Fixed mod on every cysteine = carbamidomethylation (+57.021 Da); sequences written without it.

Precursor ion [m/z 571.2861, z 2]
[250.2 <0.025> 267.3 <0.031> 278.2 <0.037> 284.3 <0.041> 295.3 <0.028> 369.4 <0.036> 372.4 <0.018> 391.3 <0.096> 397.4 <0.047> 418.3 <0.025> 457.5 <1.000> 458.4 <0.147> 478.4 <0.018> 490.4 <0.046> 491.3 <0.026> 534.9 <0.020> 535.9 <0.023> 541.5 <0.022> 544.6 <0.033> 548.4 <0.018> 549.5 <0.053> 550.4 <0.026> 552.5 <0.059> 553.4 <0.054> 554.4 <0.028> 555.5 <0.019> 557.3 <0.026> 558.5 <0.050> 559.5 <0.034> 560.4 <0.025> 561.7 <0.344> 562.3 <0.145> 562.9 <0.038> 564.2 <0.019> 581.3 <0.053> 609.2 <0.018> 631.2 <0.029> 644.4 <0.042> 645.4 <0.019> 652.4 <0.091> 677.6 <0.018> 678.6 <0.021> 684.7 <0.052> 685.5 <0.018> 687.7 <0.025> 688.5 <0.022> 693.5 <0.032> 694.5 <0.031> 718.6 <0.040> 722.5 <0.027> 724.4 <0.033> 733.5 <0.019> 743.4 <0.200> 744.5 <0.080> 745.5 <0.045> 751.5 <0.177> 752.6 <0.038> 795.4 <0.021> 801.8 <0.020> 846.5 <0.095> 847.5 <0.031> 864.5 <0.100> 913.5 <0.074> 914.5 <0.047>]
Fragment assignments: {"418.3": "y4", "581.3": "y5 +Y", "652.4": "y6 +A", "751.5": "y7 +V", "864.5": "y8 +I", "278.2": "b2 +NY", "391.3": "b3 +I", "490.4": "b4 +V", "724.4": "b6 +AY", "795.4": "b7 +A", "846.5": "y8-H2O", "250.2": "a2", "562.3": "p-H2O^2", "752.6": "y7 isotope"}
Peptide matches:
  NYIVAYADGR (very high, 99%)
Modified residues: none
Calculated monoisotopic mass: 1140.5564 Da
Cleavages seen: 6 of 9

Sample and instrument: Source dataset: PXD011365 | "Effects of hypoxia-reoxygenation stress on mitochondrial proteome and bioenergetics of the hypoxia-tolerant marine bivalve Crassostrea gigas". Sample organism: Magallana gigas. Experimental condition: material: gill mitochondria; extract: phosphoprotein-enriched mitochondrial proteins. Digestion of the proteins employed trypsin. Fragmented by CID. MS2 resolution: low (0.5 m/z tolerance).